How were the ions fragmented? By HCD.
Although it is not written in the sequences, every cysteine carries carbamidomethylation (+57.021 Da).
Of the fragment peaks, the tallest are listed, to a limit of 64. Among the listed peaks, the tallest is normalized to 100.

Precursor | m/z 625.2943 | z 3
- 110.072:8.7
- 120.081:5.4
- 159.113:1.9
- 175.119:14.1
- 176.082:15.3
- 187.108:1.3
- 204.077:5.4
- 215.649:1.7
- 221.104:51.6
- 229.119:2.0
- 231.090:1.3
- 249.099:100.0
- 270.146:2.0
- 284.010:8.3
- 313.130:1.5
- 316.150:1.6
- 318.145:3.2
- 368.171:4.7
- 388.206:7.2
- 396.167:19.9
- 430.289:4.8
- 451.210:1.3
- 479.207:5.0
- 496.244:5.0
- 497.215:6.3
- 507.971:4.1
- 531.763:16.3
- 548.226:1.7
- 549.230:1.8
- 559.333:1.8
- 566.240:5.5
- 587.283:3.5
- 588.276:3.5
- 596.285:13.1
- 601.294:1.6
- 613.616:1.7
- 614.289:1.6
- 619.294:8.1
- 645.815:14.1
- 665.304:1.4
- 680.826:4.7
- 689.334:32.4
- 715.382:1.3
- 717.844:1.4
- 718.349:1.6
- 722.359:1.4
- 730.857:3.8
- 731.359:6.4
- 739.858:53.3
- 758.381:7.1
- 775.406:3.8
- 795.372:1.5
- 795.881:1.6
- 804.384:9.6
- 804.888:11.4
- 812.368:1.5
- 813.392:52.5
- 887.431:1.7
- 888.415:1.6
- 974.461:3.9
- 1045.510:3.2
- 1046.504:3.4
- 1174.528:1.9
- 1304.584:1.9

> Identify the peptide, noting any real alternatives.
(pyro)-QHFTSVEASESEEVRR
Estimated confidence: 0.99

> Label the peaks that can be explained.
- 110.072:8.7 [imm(H)]
- 120.081:5.4 [imm(F)]
- 159.113:1.9 [internal SV-CO]
- 175.119:14.1 [y(1)]
- 176.082:15.3 [unassigned]
- 187.108:1.3 [internal SV]
- 204.077:5.4 [unassigned]
- 215.649:1.7 [y(3)²⁺]
- 221.104:51.6 [a(2)]
- 229.119:2.0 [internal VE]
- 231.090:1.3 [b(2)-H2O]
- 249.099:100.0 [b(2)]
- 270.146:2.0 [unassigned]
- 284.010:8.3 [unassigned]
- 313.130:1.5 [unassigned]
- 316.150:1.6 [internal SVE]
- 318.145:3.2 [unassigned]
- 368.171:4.7 [a(3)]
- 388.206:7.2 [y(6)²⁺]
- 396.167:19.9 [b(3)]
- 430.289:4.8 [y(3)]
- 451.210:1.3 [unassigned]
- 479.207:5.0 [b(4)-H2O]
- 496.244:5.0 [y(8)²⁺]
- 497.215:6.3 [b(4)]
- 507.971:4.1 [unassigned]
- 531.763:16.3 [y(9)²⁺]
- 548.226:1.7 [unassigned]
- 549.230:1.8 [unassigned]
- 559.333:1.8 [y(4)]
- 566.240:5.5 [b(5)-H2O]
- 587.283:3.5 [y(10)-H2O²⁺]
- 588.276:3.5 [unassigned]
- 596.285:13.1 [y(10)²⁺]
- 601.294:1.6 [unassigned]
- 613.616:1.7 [unassigned]
- 614.289:1.6 [unassigned]
- 619.294:8.1 [parent-H2O³⁺]
- 645.815:14.1 [y(11)²⁺]
- 665.304:1.4 [b(6)-H2O]
- 680.826:4.7 [y(12)-NH3²⁺]
- 689.334:32.4 [y(12)²⁺]
- 715.382:1.3 [unassigned]
- 717.844:1.4 [unassigned]
- 718.349:1.6 [unassigned]
- 722.359:1.4 [unassigned]
- 730.857:3.8 [y(13)-H2O²⁺]
- 731.359:6.4 [y(13)-H2O²⁺+i]
- 739.858:53.3 [y(13)²⁺]
- 758.381:7.1 [y(6)-NH3]
- 775.406:3.8 [y(6)]
- 795.372:1.5 [unassigned]
- 795.881:1.6 [unassigned]
- 804.384:9.6 [y(14)-H2O²⁺]
- 804.888:11.4 [y(14)-H2O²⁺+i]
- 812.368:1.5 [unassigned]
- 813.392:52.5 [y(14)²⁺]
- 887.431:1.7 [unassigned]
- 888.415:1.6 [unassigned]
- 974.461:3.9 [y(8)-NH3]
- 1045.510:3.2 [unassigned]
- 1046.504:3.4 [unassigned]
- 1174.528:1.9 [y(10)-NH3]
- 1304.584:1.9 [unassigned]

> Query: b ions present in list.
b2, b3 and b4.

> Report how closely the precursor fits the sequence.
The theoretical m/z is 625.2940, which gives an error of +0.5 ppm.

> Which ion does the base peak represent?
m/z 249.099 is assigned as b(2), that is, the first 2 residues (QH), charge 1+.

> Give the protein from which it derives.
Calpain small subunit 2 (CAPNS2, Q96L46), residues 65 to 80.